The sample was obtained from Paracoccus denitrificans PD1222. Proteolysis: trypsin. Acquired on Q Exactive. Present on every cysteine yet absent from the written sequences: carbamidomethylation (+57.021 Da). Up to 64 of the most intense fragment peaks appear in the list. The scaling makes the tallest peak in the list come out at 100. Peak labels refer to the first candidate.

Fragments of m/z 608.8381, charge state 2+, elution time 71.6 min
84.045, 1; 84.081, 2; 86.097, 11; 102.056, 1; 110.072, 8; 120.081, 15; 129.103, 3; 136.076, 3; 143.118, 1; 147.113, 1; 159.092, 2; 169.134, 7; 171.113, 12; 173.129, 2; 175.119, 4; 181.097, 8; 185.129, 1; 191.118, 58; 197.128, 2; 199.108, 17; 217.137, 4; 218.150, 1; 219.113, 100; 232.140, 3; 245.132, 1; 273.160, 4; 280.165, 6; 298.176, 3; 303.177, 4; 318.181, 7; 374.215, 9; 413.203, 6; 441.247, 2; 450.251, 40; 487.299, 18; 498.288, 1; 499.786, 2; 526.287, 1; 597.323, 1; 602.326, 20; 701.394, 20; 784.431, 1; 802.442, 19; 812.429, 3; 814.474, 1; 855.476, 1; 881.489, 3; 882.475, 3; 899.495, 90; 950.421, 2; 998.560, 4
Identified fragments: 175.119 = y1 +R; 232.140 = y2 +G; 303.177 = y3 +A; 374.215 = y4 +A; 487.299 = y5 +L; 602.326 = y6 +D; 701.394 = y7 +V; 802.442 = y8 +T; 899.495 = y9 +P; 450.251 = y9 2+; 998.560 = y10 +V; 499.786 = y10 2+; 219.113 = b2 +AF; 318.181 = b3 +V; 784.431 = y8-H2O; 881.489 = y9-H2O; 882.475 = y9-NH3; 441.247 = y9-H2O 2+; 191.118 = a2; 169.134 = internal-VP-CO; 171.113 = internal-PT-CO; 181.097 = internal-PT-H2O; 185.129 = internal-LA; 197.128 = internal-VP; 199.108 = internal-PT; 280.165 = internal-VPT-H2O; 298.176 = internal-VPT; 413.203 = internal-PTVD; 526.287 = internal-PTVDL; 597.323 = internal-PTVDLA; 86.097 = imm. L/I; 120.081 = imm. F
Likeliest peptide: AFVPTVDLAAGR
Chance of being right: 0.99
Modifications: none; Theoretical neutral mass: 1215.6612 Da; Intensity explained: 92%; Bonds covered: 10 of 11; Organism: Paracoccus denitrificans; Observed mass: 1215.662 Da